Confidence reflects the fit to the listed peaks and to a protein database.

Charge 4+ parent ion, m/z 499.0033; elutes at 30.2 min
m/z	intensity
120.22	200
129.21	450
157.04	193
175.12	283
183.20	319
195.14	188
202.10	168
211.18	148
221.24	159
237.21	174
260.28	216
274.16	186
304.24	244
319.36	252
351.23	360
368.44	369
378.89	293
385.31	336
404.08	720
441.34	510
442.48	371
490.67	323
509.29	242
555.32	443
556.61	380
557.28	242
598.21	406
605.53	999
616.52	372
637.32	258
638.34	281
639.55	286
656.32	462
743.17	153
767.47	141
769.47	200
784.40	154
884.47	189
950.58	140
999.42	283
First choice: SNGHIKFPLDDLTNHER (prob. 0.99)
PTMs: none; Theoretical neutral mass: 1991.9813 Da; Mass error: +1.4 ppm; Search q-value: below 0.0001; From protein: Rho GTPase-activating protein 11A (Arhgap11a, Q80Y19); Protein positions: 918-934
Matched peaks: 605.53 is y10^2, 404.08 is y10^3, 441.34 is b8^2 or y3, 656.32 is y5, 555.32 is y4, 598.21 is y15^3, 556.61 is y9^2, 385.31 is y6^2, 999.42 is y8, 175.12 is y1, 638.34 is y5-H2O, 637.32 is b6, 319.36 is b6^2, 304.24 is y2, 509.29 is b5, 120.22 is F immonium, 769.47 is y6, 157.04 is y1-H2O, 884.47 is y7, 202.10 is b2, 221.24 is y3^2, 784.40 is b7, 743.17 is y12^2, 767.47 is b7-NH3

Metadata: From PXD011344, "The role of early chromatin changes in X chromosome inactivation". This sample is of Mus musculus origin. The sample: strain: TX1072 female embryonic stem cell line or derived clone; material: embryonic stem cell nuclear extract; extract: anti-FLAG immunoprecipitation, on-bead digest. For digestion, trypsin was used. Tandem mass spectra were obtained on Orbitrap Fusion by means of HCD fragmentation. Fragments were measured at unit resolution, so match them within 0.5 m/z.